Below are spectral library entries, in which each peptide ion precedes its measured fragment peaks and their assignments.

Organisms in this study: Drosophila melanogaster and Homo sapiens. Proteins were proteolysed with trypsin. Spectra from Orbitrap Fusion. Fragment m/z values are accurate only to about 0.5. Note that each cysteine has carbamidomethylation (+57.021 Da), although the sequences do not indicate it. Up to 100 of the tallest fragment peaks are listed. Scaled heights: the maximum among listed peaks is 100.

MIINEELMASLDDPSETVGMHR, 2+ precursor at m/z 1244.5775
• 146.96 [19%]
• 175.12 [41%] (y1)
• 199.94 [13%]
• 217.14 [40%] (a2)
• 225.92 [26%]
• 227.15 [15%]
• 243.06 [17%]
• 244.05 [27%]
• 245.12 [28%] (b2)
• 300.11 [14%]
• 312.11 [24%] (y2)
• 331.97 [14%]
• 341.15 [14%]
• 347.21 [16%]
• 356.99 [32%]
• 358.10 [21%]
• 360.09 [16%]
• 373.01 [23%]
• 374.01 [18%]
• 375.21 [13%]
• 383.06 [18%]
• 389.07 [16%]
• 396.06 [14%]
• 424.11 [18%]
• 444.15 [22%] (a4)
• 445.10 [15%]
• 469.18 [20%]
• 472.15 [15%] (b4)
• 484.16 [17%]
• 486.15 [28%]
• 487.06 [17%]
• 488.01 [23%]
• 495.98 [16%]
• 500.12 [20%] (y4)
• 501.07 [19%]
• 556.12 [13%]
• 568.04 [15%]
• 596.30 [26%]
• 599.09 [25%] (y5)
• 602.17 [15%]
• 609.19 [14%]
• 613.40 [18%]
• 617.08 [37%]
• 629.14 [15%]
• 684.16 [16%]
• 685.11 [23%]
• 696.21 [17%]
• 697.11 [14%]
• 701.29 [17%]
• 707.54 [20%]
• 713.21 [17%] (b6-17)
• 730.21 [51%] (b6)
• 731.13 [27%] (b6 isotope)
• 731.99 [24%]
• 763.64 [13%]
• 768.60 [15%]
• 777.34 [14%]
• 781.19 [13%]
• 795.32 [16%]
• 801.29 [14%]
• 810.25 [14%]
• 820.21 [15%]
• 838.23 [68%]
• 838.98 [16%]
• 839.95 [22%]
• 843.23 [21%] (b7)
• 844.13 [13%] (b7 isotope)
• 849.20 [13%]
• 873.29 [15%]
• 880.35 [15%]
• 887.07 [20%]
• 898.40 [32%]
• 899.38 [16%]
• 902.44 [20%]
• 913.94 [14%]
• 917.15 [15%]
• 923.48 [14%]
• 926.96 [23%]
• 931.95 [22%]
• 967.60 [14%]
• 976.96 [17%]
• 1010.43 [22%]
• 1013.31 [97%] (y9)
• 1014.36 [100%]
• 1015.29 [47%]
• 1019.93 [17%]
• 1038.35 [19%]
• 1045.30 [14%] (b9)
• 1046.23 [13%]
• 1048.60 [13%]
• 1056.09 [21%]
• 1077.43 [15%]
• 1096.45 [33%]
• 1112.90 [27%]
• 1125.33 [19%]
• 1128.24 [36%] (y10)
• 1129.52 [16%]
• 1132.43 [17%] (b10)
• 1154.72 [23%]
• 1193.75 [17%]
Chance of being right: 99%

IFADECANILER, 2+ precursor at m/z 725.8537
• 120.02 [71%] (imm(F))
• 129.11 [38%]
• 130.07 [17%]
• 133.05 [12%]
• 136.04 [19%]
• 147.02 [17%]
• 157.08 [12%]
• 159.05 [20%]
• 169.06 [9%]
• 171.02 [9%]
• 175.06 [50%] (y1)
• 183.05 [14%]
• 185.05 [16%]
• 186.08 [10%]
• 187.05 [14%]
• 201.10 [18%]
• 204.10 [11%]
• 213.06 [8%]
• 215.07 [8%]
• 217.11 [13%]
• 219.01 [12%]
• 229.02 [18%]
• 233.09 [100%] (a2)
• 234.07 [13%]
• 242.14 [9%]
• 243.07 [11%] (b2-18)
• 244.09 [11%]
• 245.03 [9%]
• 258.05 [11%]
• 260.16 [17%]
• 261.09 [71%] (b2)
• 262.05 [12%]
• 284.12 [10%]
• 285.17 [9%]
• 304.16 [16%] (y2 or a3)
• 332.06 [14%] (b3)
• 334.06 [15%]
• 339.13 [25%]
• 347.08 [9%]
• 357.20 [10%]
• 373.23 [9%]
• 388.21 [11%]
• 417.18 [34%] (y3)
• 418.12 [10%] (y3 isotope)
• 447.16 [12%] (b4)
• 449.12 [12%]
• 452.24 [11%]
• 464.21 [9%]
• 481.42 [11%]
• 489.15 [9%]
• 503.07 [9%]
• 530.25 [12%] (y4)
• 548.08 [9%] (a5)
• 582.07 [8%]
• 602.11 [9%]
• 618.20 [47%]
• 644.28 [24%] (y5)
• 645.16 [12%] (y5 isotope)
• 655.23 [10%]
• 669.11 [11%]
• 675.32 [11%]
• 685.29 [11%]
• 701.22 [10%]
• 703.39 [9%]
• 704.26 [20%]
• 714.32 [9%]
• 715.26 [34%] (y6)
• 716.35 [16%] (y6 isotope)
• 717.25 [22%]
• 766.34 [17%]
• 775.35 [9%]
• 780.35 [9%]
• 830.39 [9%]
• 874.51 [9%]
• 875.28 [50%] (y7)
• 876.32 [26%] (y7 isotope)
• 881.42 [17%]
• 886.36 [16%]
• 887.29 [9%]
• 888.33 [9%]
• 890.34 [11%]
• 899.84 [20%]
• 902.02 [9%]
• 918.23 [8%]
• 921.23 [9%] (b8)
• 932.27 [9%]
• 950.10 [12%]
• 958.04 [10%]
• 980.27 [10%]
• 981.14 [10%]
• 985.48 [9%]
• 987.42 [11%]
• 1004.23 [44%] (y8)
• 1005.29 [16%] (y8 isotope)
• 1038.17 [10%]
• 1119.31 [62%] (y9)
• 1120.24 [25%] (y9 isotope)
• 1190.37 [95%] (y10)
• 1191.38 [29%] (y10 isotope)
• 1277.47 [11%]
Chance of being right: 99%

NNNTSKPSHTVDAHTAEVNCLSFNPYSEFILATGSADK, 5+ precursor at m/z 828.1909
• 120.30 [100%] (imm(F))
• 133.21 [19%]
• 207.35 [10%]
• 212.27 [10%]
• 217.32 [14%]
• 229.28 [13%] (b2)
• 233.32 [45%]
• 234.27 [23%]
• 235.24 [13%]
• 261.38 [19%]
• 262.32 [37%] (y2)
• 330.36 [33%] (b6^2)
• 331.34 [10%]
• 333.34 [11%] (y3)
• 343.29 [15%] (b3)
• 348.31 [14%]
• 349.31 [14%]
• 420.39 [15%] (y4)
• 444.31 [11%] (b4)
• 459.34 [22%]
• 477.37 [59%] (y5)
• 478.39 [13%] (y5 isotope)
• 578.37 [58%] (y6)
• 579.35 [17%] (y6 isotope)
• 591.15 [19%] (b11^2)
• 596.41 [13%]
• 597.40 [12%]
• 602.37 [14%]
• 602.99 [15%]
• 624.35 [10%]
• 631.35 [12%] (y7-18 or a6)
• 635.36 [11%]
• 636.03 [15%]
• 649.39 [86%] (y7)
• 650.43 [29%] (y7 isotope)
• 667.62 [12%]
• 673.47 [38%] (b19^3)
• 674.15 [24%]
• 679.19 [25%]
• 679.91 [14%]
• 685.26 [10%]
• 690.65 [16%]
• 696.45 [40%]
• 697.14 [36%]
• 711.63 [10%]
• 717.81 [38%]
• 721.22 [15%]
• 727.05 [72%] (b20^3)
• 738.45 [13%] (b7-18)
• 744.42 [10%] (y8-18)
• 749.95 [18%]
• 752.45 [11%] (b14^2)
• 761.12 [13%]
• 762.38 [91%] (y8)
• 763.38 [34%] (y8 isotope)
• 764.52 [20%]
• 781.58 [17%]
• 782.39 [17%]
• 787.51 [54%]
• 788.21 [50%]
• 793.26 [13%]
• 793.97 [41%]
• 816.63 [10%]
• 822.44 [18%]
• 836.67 [13%]
• 838.58 [13%] (b16^2)
• 865.68 [11%]
• 875.30 [64%] (y9)
• 876.47 [21%] (y9 isotope)
• 880.66 [37%] (b24^3 or y16^2)
• 897.11 [14%]
• 903.05 [34%] (b17^2)
• 904.06 [14%]
• 943.61 [10%]
• 952.54 [47%]
• 953.48 [20%]
• 961.59 [18%]
• 1000.70 [12%]
• 1001.57 [11%]
• 1009.67 [60%] (b19^2)
• 1010.56 [22%]
• 1017.74 [12%]
• 1018.57 [14%]
• 1022.48 [27%] (y10)
• 1023.48 [16%] (y10 isotope)
• 1033.51 [10%]
• 1044.12 [28%]
• 1044.99 [12%]
• 1081.57 [10%] (b10)
• 1089.60 [31%] (b20^2)
• 1090.53 [21%]
• 1110.84 [21%]
• 1111.61 [17%]
• 1146.18 [18%] (b21^2)
• 1147.07 [10%]
• 1151.49 [10%] (y11)
• 1180.62 [18%] (b11)
• 1181.59 [12%] (b11 isotope)
• 1238.52 [15%] (y12)
• 1239.53 [12%] (y12 isotope)
Chance of being right: 99%

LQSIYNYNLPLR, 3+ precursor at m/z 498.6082
• 120.09 [17%]
• 129.13 [19%]
• 130.04 [10%]
• 131.08 [8%]
• 136.04 [100%] (imm(Y))
• 137.04 [7%]
• 147.10 [9%]
• 151.96 [4%]
• 158.02 [4%]
• 169.13 [5%]
• 173.11 [21%]
• 175.10 [31%] (y1)
• 183.11 [8%]
• 185.13 [5%]
• 187.10 [6%]
• 193.15 [12%] (y3^2)
• 197.08 [5%]
• 199.19 [9%]
• 200.15 [5%]
• 201.14 [12%]
• 211.08 [5%]
• 215.12 [6%]
• 225.11 [9%] (b2-17)
• 227.07 [5%]
• 228.10 [4%]
• 229.14 [6%]
• 233.14 [8%]
• 242.13 [17%] (b2)
• 243.10 [5%]
• 244.08 [7%]
• 249.15 [8%]
• 250.11 [5%]
• 260.23 [5%]
• 261.14 [6%]
• 265.13 [4%]
• 272.16 [4%]
• 277.24 [4%]
• 278.08 [16%]
• 285.15 [4%]
• 288.21 [16%] (y2)
• 311.12 [19%] (b3-18)
• 312.13 [4%]
• 329.14 [12%] (b3)
• 346.13 [5%]
• 367.31 [5%]
• 368.22 [14%] (y3-17)
• 381.20 [5%]
• 385.18 [67%] (y3)
• 386.14 [13%] (y3 isotope)
• 387.35 [6%]
• 391.20 [6%]
• 396.16 [6%]
• 411.24 [5%]
• 417.39 [4%]
• 424.16 [14%] (b4-18)
• 441.06 [4%]
• 442.18 [11%] (b4)
• 443.24 [5%]
• 447.16 [4%]
• 466.24 [5%]
• 470.36 [10%]
• 473.98 [5%]
• 475.16 [5%]
• 489.42 [5%]
• 494.13 [4%]
• 510.05 [4%]
• 518.23 [4%]
• 535.15 [4%]
• 546.09 [8%]
• 547.08 [8%]
• 548.12 [5%]
• 549.18 [4%]
• 560.21 [4%]
• 561.37 [4%]
• 570.20 [6%]
• 573.25 [4%]
• 589.33 [4%]
• 595.23 [12%]
• 605.33 [4%] (b5)
• 606.27 [6%]
• 612.32 [44%] (y5)
• 613.29 [16%] (y5 isotope)
• 623.29 [7%]
• 624.29 [5%]
• 626.98 [5%]
• 641.09 [4%]
• 678.19 [4%]
• 679.21 [4%]
• 684.19 [5%]
• 689.31 [7%]
• 701.18 [5%]
• 702.20 [6%]
• 719.23 [6%] (b6)
• 758.35 [6%]
• 775.38 [12%] (y6)
• 797.41 [4%]
• 855.39 [5%]
• 889.36 [5%] (y7)
• 979.37 [5%]
• 1018.37 [4%]
Chance of being right: 99%

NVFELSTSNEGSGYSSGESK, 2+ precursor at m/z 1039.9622
• 120.01 [68%] (imm(F))
• 125.99 [23%]
• 129.02 [43%] (y1-18)
• 136.08 [24%] (imm(Y))
• 138.09 [34%]
• 147.03 [25%] (y1)
• 175.10 [35%]
• 186.01 [76%] (a2)
• 187.26 [27%]
• 197.99 [27%]
• 214.04 [32%] (b2)
• 277.06 [73%]
• 277.99 [23%]
• 286.95 [44%]
• 288.06 [30%]
• 293.97 [30%]
• 307.22 [27%]
• 326.97 [24%]
• 361.15 [65%] (b3)
• 375.19 [35%]
• 376.12 [23%]
• 396.95 [33%]
• 412.11 [25%]
• 420.20 [24%] (y4)
• 443.17 [27%]
• 472.16 [26%] (b4-18)
• 476.98 [25%]
• 484.09 [34%]
• 486.37 [38%]
• 490.28 [39%] (b4)
• 496.16 [23%]
• 512.62 [23%]
• 514.14 [39%]
• 515.26 [100%]
• 540.27 [30%]
• 543.04 [26%]
• 575.18 [25%] (a5)
• 584.92 [25%]
• 588.21 [29%]
• 590.93 [24%]
• 594.13 [73%] (y6)
• 595.13 [39%]
• 597.31 [30%]
• 603.20 [38%] (b5)
• 604.78 [33%]
• 620.34 [26%]
• 627.17 [24%]
• 636.61 [69%]
• 660.76 [24%]
• 673.67 [28%]
• 682.50 [24%]
• 685.02 [28%]
• 690.08 [41%] (b6)
• 717.39 [36%]
• 720.88 [28%]
• 723.29 [77%]
• 724.05 [24%]
• 738.49 [24%]
• 739.96 [40%]
• 755.07 [25%]
• 793.25 [25%]
• 793.94 [25%]
• 827.58 [26%]
• 828.28 [24%]
• 842.42 [24%]
• 844.61 [25%]
• 846.55 [31%]
• 848.27 [23%]
• 862.68 [29%]
• 872.56 [24%]
• 887.51 [53%]
• 915.10 [42%]
• 938.83 [24%]
• 941.84 [23%]
• 950.32 [33%]
• 952.53 [70%]
• 958.25 [29%] (y10)
• 959.29 [32%]
• 960.36 [24%]
• 967.31 [27%]
• 971.30 [31%]
• 973.25 [72%]
• 987.09 [41%]
• 991.15 [80%]
• 1006.75 [32%]
• 1016.23 [28%]
• 1018.28 [40%]
• 1022.07 [35%]
• 1024.43 [26%]
• 1031.14 [30%] (parent-18^2)
• 1065.18 [25%]
• 1082.49 [27%]
• 1100.87 [32%]
• 1151.11 [25%]
• 1185.48 [26%]
• 1189.27 [24%]
• 1194.44 [24%]
• 1201.41 [45%] (y12)
• 1288.48 [36%] (y13)
• 1335.59 [29%]
Chance of being right: 99%